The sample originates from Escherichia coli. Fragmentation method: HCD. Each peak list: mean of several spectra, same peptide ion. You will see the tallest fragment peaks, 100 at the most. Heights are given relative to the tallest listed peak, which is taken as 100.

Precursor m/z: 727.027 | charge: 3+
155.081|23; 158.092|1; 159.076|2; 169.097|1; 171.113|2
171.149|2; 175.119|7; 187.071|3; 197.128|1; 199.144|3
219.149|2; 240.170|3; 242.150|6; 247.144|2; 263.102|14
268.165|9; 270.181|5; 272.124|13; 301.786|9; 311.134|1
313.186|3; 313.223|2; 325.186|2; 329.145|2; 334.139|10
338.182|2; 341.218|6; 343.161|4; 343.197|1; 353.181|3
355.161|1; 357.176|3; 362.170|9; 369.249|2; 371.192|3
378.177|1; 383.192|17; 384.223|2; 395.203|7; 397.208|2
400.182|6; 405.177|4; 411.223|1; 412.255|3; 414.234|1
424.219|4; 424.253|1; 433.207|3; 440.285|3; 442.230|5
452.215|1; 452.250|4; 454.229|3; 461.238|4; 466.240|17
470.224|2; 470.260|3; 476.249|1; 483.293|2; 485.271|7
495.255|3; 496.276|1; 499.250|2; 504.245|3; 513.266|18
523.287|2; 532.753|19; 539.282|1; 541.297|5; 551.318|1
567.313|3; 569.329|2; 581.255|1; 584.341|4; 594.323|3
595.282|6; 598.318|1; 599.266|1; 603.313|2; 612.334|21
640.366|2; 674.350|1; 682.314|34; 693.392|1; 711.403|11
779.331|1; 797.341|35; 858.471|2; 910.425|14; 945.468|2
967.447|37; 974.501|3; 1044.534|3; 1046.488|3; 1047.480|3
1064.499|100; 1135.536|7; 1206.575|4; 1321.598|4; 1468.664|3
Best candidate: AAEAGLVVFDAAPGLDSEAGYR [99%]
Formula: C96H147N25O33; Monoisotopic mass: 2178.0593 Da; Share of listed intensity explained: 85%; Cleavages seen: 19 of 21
Fragment ions:
ion	m/z
int. PG	155.081
y(1)-NH3	158.092
int. DA-CO	159.076
int. AP	169.097
int. GL	171.113
int. VV-CO	171.149
y(1)	175.119
int. DA	187.071
int. VV	199.144
int. VF-CO	219.149
int. AGL	242.150
int. VF	247.144
int. FD	263.102
int. PGL	268.165
int. GLV	270.181
b(3)	272.124
int. AEAG	329.145
int. FDA	334.139
y(2)	338.182
int. AGLV	341.218
b(4)	343.161
int. DAAP	355.161
int. VFD	362.170
int. GLVV	369.249
int. EAGL	371.192
y(3)-NH3	378.177
int. PGLD	383.192
y(3)	395.203
b(5)	400.182
int. FDAA	405.177
int. VFDA	433.207
int. VVFD	461.238
y(4)	466.240
int. PGLDS	470.224
a(6)	485.271
b(6)-H2O	495.255
b(6)	513.266
y(10)^2+	532.753
a(7)	584.341
b(7)-H2O	594.323
y(5)	595.282
int. PGLDSE	599.266
b(7)	612.334
y(6)	682.314
b(8)-H2O	693.392
b(8)	711.403
y(7)-H2O	779.331
y(7)	797.341
b(9)	858.471
y(8)	910.425
y(19)-H2O^2+	945.468
y(9)	967.447
b(11)	1044.534
y(10)-H2O	1046.488
y(10)-NH3	1047.480
y(10)	1064.499
y(11)	1135.536
y(12)	1206.575
y(13)	1321.598
y(14)	1468.664